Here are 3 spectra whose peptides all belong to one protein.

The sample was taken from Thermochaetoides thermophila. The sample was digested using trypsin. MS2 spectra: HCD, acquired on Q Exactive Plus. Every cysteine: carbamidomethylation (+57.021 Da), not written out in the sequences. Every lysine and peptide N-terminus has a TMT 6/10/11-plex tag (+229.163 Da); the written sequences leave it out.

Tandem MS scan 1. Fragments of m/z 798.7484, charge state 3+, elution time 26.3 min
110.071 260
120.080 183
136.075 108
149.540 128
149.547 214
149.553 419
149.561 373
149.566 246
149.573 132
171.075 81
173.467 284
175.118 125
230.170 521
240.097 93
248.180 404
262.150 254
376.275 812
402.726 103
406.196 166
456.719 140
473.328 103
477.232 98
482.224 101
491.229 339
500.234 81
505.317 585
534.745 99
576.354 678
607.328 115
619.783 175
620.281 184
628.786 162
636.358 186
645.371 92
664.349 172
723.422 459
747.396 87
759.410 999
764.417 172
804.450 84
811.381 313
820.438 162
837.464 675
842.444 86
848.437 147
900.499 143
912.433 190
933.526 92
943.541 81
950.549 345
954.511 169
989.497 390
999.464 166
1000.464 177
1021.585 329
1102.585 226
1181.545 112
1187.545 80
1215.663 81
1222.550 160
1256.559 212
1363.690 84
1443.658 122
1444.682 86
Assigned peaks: y1 +K = 376.275, y2 +E = 505.317, y3 +A = 576.354, y4 +F = 723.422, y5 +N = 837.464, y6 +I = 950.549, y7 +A = 1021.585, b3 +FTE = 607.328, b4 +G = 664.349, b5 +M(+15.99) = 811.381, b6 +T = 912.433, b7 +S = 999.464, b9 +ST = 1187.545, b12 +SVA = 1444.682, y5-NH3 = 820.438, y6-NH3 = 933.526, b6-CH4SO = 848.437, b10-H2O = 1256.559, a4 = 636.358, imm F = 120.080, whole tag = 230.170, b7 isotope = 1000.464
Top candidate: FTEGM(+15.99)TSSTSVAINFAEK (99%)

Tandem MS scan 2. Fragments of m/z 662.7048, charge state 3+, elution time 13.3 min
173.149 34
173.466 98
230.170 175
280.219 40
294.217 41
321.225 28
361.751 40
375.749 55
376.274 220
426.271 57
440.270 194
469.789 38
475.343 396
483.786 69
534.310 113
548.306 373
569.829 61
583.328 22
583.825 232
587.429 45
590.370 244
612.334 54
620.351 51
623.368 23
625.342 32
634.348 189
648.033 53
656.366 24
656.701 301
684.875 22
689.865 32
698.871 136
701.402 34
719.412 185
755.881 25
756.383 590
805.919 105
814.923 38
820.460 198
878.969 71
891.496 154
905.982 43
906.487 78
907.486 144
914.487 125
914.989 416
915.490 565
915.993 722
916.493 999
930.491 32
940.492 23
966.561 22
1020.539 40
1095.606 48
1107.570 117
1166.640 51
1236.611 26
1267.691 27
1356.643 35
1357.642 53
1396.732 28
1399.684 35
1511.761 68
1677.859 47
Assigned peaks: y1 +K = 376.274, y2 +V = 475.343, y3 +D = 590.370, y4 +E = 719.412, y5 +T = 820.460, y6 +A = 891.496, y7 +E = 1020.539, y8 +S = 1107.570, y9 +E = 1236.611, y10 +Y = 1399.684, b1 +K = 587.429, b1++ = 294.217, b2++ +Y = 375.749, b3++ +E = 440.270, b4 +S = 966.561, b4++ = 483.786, b5 +E = 1095.606, b5++ = 548.306, b6 +A = 1166.640, b6++ = 583.825, b7 +T = 1267.691, b7++ = 634.348, b8 +E = 1396.732, b8++ = 698.871, b9 +D = 1511.761, b9++ = 756.383, b10++ +V = 805.919, y4-H2O = 701.402, b7-H2O++ = 625.342, b8-H2O++ = 689.865, precursor-H2O+++ = 656.701, whole tag = 230.170
Top candidate: KYESEATEDVK (99%)

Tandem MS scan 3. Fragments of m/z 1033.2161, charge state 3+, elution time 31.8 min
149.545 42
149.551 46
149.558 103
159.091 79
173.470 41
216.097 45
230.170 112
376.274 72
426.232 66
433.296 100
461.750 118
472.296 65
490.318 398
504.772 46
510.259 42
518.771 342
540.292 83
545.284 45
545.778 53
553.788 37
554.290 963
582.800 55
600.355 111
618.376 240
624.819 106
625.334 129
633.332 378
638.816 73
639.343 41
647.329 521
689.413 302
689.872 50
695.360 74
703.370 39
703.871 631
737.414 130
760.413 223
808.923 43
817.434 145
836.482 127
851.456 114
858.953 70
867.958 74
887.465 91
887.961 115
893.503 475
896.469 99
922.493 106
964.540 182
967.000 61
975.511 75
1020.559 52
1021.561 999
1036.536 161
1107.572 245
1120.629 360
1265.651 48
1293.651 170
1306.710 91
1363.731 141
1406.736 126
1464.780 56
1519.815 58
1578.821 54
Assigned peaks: y1 +K = 376.274, y2 +G = 433.296, y3 +G = 490.318, y4 +Q = 618.376, y5 +A = 689.413, y6 +F = 836.482, y7 +G = 893.503, y8 +A = 964.540, y9 +G = 1021.561, y10 +V = 1120.629, y11 +W = 1306.710, y12 +G = 1363.731, y13 +T = 1464.780, y14 +N = 1578.821, b2 +IE = 472.296, b3 +Q = 600.355, b4 +H = 737.414, b5 +N = 851.456, b5++ = 426.232, b6 +A = 922.493, b6++ = 461.750, b7 +N = 1036.536, b7++ = 518.771, b8 +A = 1107.572, b8++ = 554.290, b9 +W = 1293.651, b9++ = 647.329, b10 +L = 1406.736, b10++ = 703.871, b11 +L = 1519.815, b11++ = 760.413, b12++ +N = 817.434, b13++ +T = 867.958, b14++ +G = 896.469, b7-NH3++ = 510.259, b8-H2O++ = 545.284, b8-NH3++ = 545.778, b9-NH3++ = 638.816, b10-NH3++ = 695.360, b12-NH3++ = 808.923, b13-H2O++ = 858.953, b14-H2O++ = 887.465, b14-NH3++ = 887.961, a9 = 1265.651, int(NT) = 216.097, imm W = 159.091, whole tag = 230.170
Top candidate: IEQHNANAWLLNTGWVGAGFAQGGK (99%)

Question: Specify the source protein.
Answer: Phosphoenolpyruvate carboxykinase (ATP) (CTHT_0044390, G0S935, Chaetomium thermophilum).

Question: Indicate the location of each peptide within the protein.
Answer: FTEGMTSSTSVAINFAEK (228-245), IEQHNANAWLLNTGWVGAGFAQGGK (478-502), KYESEATEDVK (578-588).

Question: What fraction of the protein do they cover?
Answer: Coverage: 54 of 594 residues, 9%.